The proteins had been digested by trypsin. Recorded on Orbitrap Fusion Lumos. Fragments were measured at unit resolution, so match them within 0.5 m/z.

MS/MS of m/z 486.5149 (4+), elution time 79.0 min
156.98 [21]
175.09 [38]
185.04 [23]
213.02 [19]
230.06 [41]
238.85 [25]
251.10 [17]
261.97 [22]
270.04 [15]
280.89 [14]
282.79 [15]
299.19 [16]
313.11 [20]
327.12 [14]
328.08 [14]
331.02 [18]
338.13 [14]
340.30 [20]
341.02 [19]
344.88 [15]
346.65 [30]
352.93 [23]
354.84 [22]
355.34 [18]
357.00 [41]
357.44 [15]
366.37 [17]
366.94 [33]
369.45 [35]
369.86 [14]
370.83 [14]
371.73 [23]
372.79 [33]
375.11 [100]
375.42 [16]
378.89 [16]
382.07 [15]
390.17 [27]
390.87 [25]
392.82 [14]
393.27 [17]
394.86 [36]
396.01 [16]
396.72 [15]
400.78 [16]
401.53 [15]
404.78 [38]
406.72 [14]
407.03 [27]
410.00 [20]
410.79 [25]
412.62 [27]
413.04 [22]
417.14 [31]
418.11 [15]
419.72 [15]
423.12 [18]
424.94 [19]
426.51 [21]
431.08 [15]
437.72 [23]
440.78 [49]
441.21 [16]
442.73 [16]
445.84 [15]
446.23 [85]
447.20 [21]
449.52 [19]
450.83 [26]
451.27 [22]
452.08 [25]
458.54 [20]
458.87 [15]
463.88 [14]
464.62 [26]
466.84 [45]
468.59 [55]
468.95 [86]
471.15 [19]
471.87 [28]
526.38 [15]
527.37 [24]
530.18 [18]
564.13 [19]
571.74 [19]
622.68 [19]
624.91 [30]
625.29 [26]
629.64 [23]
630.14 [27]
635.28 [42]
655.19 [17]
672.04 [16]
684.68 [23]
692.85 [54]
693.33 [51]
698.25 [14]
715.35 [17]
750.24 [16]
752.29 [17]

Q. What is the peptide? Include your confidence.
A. {"(pyro)-QKEHKPLPADAADLALSR": "98%"}

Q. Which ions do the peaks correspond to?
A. 175.09 = y1, 375.11 = y3, 446.23 = y4, 447.20 = y4 13C, 635.28 = b12^2+, 692.85 = b13^2+

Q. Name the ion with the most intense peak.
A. The identity of the m/z 375.11 peak is y3: the last 3 residues (LSR), charge 1+.